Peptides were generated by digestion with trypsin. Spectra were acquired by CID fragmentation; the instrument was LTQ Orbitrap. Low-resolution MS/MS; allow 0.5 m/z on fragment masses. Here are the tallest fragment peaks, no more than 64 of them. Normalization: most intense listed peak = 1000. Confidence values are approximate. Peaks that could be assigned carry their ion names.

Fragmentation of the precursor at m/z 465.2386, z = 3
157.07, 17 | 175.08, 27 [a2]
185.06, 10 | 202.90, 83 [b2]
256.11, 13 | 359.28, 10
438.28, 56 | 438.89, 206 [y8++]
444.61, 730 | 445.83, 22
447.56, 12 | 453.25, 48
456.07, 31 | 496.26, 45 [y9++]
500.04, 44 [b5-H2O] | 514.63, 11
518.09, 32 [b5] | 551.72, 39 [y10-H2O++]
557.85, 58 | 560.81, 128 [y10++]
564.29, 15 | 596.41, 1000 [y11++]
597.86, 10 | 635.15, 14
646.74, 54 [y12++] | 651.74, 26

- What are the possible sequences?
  {"TTAEDIKAM[+15.9949]GNVK": "near certain"}